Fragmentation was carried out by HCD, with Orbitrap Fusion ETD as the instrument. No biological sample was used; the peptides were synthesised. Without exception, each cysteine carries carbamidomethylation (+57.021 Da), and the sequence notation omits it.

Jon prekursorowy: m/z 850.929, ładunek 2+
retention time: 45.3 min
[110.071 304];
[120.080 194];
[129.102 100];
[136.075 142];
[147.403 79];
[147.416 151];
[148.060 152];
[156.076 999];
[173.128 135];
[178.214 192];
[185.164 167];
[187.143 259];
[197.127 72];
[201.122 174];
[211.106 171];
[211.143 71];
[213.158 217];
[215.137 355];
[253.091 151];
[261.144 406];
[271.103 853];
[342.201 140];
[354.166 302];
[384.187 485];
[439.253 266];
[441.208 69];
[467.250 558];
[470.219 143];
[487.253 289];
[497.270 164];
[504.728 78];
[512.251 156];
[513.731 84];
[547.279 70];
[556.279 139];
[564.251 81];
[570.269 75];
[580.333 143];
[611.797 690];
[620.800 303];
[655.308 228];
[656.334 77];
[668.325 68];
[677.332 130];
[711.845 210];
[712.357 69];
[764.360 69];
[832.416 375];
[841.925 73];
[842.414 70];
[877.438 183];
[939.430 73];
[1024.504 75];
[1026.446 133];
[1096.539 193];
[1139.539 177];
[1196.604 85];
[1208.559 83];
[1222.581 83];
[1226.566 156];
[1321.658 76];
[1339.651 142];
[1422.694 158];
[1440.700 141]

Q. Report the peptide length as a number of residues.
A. Number of residues: 15.

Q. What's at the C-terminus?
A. Glutamate, E.

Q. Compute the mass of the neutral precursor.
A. The neutral mass is 1699.843 Da, from (m/z − 1.00728) × 2.

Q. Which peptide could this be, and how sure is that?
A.
1. LSPNQSHLFDSLTLE - 0.99

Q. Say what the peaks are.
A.
ion	m/z
y1	148.060
y2	261.144
y6	677.332
b2	201.122
b7	764.360
b8	877.438
b9	1024.504
b10	1139.539
b10^2	570.269
b11	1226.566
b12	1339.651
b13	1440.700
b11-H2O	1208.559
b12-H2O	1321.658
b13-H2O	1422.694
b13-H2O^2	711.845
a2	173.128
precursor-H2O^2	841.925
precursor-NH3^2	842.414
internal PNQSH	564.251
imm(H)	110.071
imm(F)	120.080
b13-H2O^2 isotope	712.357

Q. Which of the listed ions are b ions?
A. b2, b7, b8, b9, b10, b11, b12 and b13.

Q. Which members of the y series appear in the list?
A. y1, y2 and y6.

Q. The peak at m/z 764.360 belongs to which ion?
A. m/z 764.360: b7, the first 7 residues (LSPNQSH), charge 1+.